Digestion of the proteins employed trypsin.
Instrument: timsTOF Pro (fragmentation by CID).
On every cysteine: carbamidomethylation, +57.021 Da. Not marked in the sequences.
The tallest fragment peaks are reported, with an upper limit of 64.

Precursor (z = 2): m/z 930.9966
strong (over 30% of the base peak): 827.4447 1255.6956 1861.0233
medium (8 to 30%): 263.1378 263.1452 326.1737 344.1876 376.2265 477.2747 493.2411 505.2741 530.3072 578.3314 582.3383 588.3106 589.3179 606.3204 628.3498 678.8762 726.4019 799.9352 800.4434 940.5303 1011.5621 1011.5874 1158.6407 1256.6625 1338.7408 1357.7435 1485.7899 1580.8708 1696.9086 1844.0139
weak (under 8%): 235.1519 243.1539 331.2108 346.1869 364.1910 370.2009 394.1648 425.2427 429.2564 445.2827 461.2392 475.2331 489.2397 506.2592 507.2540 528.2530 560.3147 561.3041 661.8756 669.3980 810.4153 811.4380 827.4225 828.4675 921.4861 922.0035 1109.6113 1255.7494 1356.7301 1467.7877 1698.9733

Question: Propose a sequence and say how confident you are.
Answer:
1. YVLETPFALTGSHNLAK 0.99

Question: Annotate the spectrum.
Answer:
- y(4), 445.2827
- y(5), 582.3383
- y(7), 726.4019
- y(8), 827.4447
- y(9), 940.5303
- y(10), 1011.5621
- y(11), 1158.6407
- y(12), 1255.6956
- y(12)++, 628.3498
- y(13), 1356.7301
- y(13)++, 678.8762
- y(14), 1485.7899
- y(15)++, 799.9352
- b(2), 263.1378
- b(3), 376.2265
- b(4), 505.2741
- b(5), 606.3204
- b(8), 921.4861
- y(8)-NH3, 810.4153
- y(13)-H2O, 1338.7408
- y(14)-H2O, 1467.7877
- y(15)-H2O, 1580.8708
- b(5)-H2O, 588.3106
- b(16)-H2O, 1696.9086
- a(4), 477.2747
- prec-H2O++, 922.0035
- internal LET-H2O, 326.1737
- internal LET, 344.1876
- internal PFAL, 429.2564
- internal PFALT, 530.3072
- y(15)++ isotope, 800.4434